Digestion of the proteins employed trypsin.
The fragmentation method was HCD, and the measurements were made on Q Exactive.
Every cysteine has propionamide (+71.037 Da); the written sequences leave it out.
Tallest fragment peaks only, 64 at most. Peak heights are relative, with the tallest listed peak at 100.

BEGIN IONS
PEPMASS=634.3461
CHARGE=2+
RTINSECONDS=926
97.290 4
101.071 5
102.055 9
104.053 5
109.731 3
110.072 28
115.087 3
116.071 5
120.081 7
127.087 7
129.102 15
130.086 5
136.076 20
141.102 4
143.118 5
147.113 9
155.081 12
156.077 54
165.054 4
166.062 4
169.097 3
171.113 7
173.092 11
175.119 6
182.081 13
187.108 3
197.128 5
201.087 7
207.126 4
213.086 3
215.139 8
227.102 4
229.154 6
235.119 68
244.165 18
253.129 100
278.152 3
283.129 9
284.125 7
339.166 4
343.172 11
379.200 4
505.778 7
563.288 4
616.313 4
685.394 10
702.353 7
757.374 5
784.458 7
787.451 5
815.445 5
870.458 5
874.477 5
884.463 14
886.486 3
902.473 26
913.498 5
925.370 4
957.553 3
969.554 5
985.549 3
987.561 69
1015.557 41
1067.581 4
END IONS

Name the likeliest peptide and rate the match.
EGRPVYISLPH, secure, 99%

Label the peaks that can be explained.
102.055 (a1), 110.072 (immonium H), 136.076 (immonium Y), 156.077 (y1), 197.128 (int PV), 235.119 (y2-H2O), 253.129 (y2), 343.172 (b3), 702.353 (b6), 787.451 (a7), 815.445 (b7), 874.477 (a8), 884.463 (b8-H2O), 902.473 (b8), 987.561 (a9), 1015.557 (b9)

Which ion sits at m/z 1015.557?
For m/z 1015.557, the assignment is b9: the first 9 residues (EGRPVYISL), charge 1+.

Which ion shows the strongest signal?
The ion at m/z 253.129 is y2, corresponding to the last 2 residues (PH), charge 1+.

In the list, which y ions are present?
y1 and y2.